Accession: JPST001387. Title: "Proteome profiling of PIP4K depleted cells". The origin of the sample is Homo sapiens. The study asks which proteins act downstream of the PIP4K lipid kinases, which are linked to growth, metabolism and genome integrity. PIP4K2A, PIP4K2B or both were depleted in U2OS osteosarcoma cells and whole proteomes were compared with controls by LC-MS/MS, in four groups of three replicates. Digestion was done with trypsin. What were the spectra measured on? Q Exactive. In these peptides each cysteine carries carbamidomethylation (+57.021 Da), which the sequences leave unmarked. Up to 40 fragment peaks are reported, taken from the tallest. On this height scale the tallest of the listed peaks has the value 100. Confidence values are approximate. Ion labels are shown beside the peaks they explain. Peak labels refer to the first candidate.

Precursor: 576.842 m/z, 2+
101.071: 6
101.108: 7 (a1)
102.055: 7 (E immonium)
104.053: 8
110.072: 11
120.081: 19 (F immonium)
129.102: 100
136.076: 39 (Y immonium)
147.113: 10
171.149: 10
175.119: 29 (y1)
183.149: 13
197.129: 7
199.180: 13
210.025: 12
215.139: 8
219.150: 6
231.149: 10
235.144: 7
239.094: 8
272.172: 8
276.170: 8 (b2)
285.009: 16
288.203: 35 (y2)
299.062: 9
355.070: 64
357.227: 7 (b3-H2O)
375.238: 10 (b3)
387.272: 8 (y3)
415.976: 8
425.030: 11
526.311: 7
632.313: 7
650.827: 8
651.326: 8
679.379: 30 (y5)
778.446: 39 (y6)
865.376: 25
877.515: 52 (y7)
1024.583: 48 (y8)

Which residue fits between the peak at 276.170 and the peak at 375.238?
For a gap of 99.068, the match is valine (V), with residue mass 99.068.

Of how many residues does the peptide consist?
Length: 9 residues.

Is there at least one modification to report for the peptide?
No, none.

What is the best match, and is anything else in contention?
KFVVYEVLR (near certain, 99%)

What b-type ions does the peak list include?
b2 and b3.

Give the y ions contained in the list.
y1, y2, y3, y5, y6, y7 and y8.

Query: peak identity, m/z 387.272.
That peak, m/z 387.272, is y3: the last 3 residues (VLR), charge 1+.